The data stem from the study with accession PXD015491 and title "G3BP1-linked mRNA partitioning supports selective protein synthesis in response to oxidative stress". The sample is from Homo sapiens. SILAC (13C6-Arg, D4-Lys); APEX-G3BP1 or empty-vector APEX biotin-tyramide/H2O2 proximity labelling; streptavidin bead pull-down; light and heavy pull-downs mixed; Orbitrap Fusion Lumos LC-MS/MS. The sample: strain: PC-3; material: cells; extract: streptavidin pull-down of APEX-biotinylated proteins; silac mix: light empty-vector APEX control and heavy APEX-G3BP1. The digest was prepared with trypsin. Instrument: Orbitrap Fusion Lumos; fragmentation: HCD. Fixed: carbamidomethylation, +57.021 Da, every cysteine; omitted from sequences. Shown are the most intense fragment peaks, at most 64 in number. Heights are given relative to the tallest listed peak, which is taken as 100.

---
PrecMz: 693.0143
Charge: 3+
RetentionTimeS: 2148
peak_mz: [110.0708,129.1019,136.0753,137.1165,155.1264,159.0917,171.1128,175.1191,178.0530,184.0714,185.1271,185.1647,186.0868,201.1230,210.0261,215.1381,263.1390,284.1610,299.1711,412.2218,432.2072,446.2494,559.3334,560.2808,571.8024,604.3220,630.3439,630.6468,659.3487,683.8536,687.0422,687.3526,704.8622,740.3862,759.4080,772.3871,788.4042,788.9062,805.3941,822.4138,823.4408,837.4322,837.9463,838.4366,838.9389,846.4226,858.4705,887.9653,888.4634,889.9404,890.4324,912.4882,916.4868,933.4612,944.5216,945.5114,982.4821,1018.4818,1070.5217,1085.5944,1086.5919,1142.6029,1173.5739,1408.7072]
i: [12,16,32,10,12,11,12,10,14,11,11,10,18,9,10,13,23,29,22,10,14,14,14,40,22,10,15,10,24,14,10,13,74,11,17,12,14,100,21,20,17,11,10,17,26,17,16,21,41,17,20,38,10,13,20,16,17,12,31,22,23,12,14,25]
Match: LGQSDPAPLQHQMDIYQK(+8)
ID confidence: near certain
Mass error: +1.0 ppm
From protein: Transketolase (TKT, P29401)
Protein positions: 187-204
Organism: Homo sapiens
Neutral mass: 2076.021 Da
Stretches of unproven order: P8-Q10, M13-D14, Y16-Q17
Peak identities:
788.91	y13 2+
704.86	y11 2+
136.08	imm(Y)
1070.52	y8
1408.71	y11
299.17	b3
805.39	y6
982.48	y17 2+
846.42	y14 2+
889.94	y15 2+
559.33	y4
446.25	y3
933.46	y7
155.13	y1
110.07	imm(H)
171.11	b2
740.39	y12 2+
604.32	PLQHQ internal
137.12	y1-H2O